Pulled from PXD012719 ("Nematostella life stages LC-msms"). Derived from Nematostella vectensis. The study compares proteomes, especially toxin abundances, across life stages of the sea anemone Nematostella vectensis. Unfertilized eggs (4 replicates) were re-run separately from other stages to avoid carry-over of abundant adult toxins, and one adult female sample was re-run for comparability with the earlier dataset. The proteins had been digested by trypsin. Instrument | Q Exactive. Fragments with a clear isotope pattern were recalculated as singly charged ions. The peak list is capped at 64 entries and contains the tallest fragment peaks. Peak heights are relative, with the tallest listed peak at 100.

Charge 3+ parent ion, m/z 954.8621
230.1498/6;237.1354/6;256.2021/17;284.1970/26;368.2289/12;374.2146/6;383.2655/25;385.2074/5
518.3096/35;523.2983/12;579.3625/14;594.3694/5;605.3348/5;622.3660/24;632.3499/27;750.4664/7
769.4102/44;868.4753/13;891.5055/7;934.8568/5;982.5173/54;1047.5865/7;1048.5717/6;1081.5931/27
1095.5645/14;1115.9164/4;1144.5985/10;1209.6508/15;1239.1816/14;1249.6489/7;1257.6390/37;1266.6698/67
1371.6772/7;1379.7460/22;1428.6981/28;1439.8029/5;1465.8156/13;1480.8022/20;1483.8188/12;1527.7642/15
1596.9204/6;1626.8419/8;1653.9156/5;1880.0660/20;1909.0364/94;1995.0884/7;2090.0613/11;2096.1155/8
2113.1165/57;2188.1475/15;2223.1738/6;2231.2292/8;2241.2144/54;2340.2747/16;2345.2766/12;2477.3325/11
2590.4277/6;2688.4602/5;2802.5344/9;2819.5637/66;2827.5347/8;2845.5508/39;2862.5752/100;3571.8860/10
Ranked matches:
#1 (+43.01)-TKLHVKPSISTFTLGQVNVHNPFVR (uncertain)
Peak identities: 237.14 internal HV | 368.23 b(3)-H2O | 385.21 y(6)^2+ | 518.31 y(4) | 523.30 b(4) | 594.37 a(5) | 605.33 y(10)^2+ | 622.37 b(5) | 632.35 y(5) | 750.47 b(6) | 769.41 y(6) | 868.48 y(7) | 891.51 b(16)^2+ | 982.52 y(8) | 1047.59 b(19)^2+ | 1081.59 y(9) | 1209.65 y(10) | 1239.18 y(22)^2+ | 1249.65 y(11)-NH3 | 1266.67 y(11) | 1379.75 y(12) | 1465.82 b(13)-H2O | 1480.80 y(13) | 1483.82 b(13) | 1596.92 b(14) | 1653.92 b(15) | 1995.09 b(18) | 2096.12 y(19)-NH3 | 2113.12 y(19) | 2223.17 y(20)-H2O | 2231.23 b(20) | 2241.21 y(20) | 2340.27 y(21) | 2345.28 b(21) | 2477.33 y(22) | 2590.43 y(23) | 2688.46 b(24) | 2862.58 precursor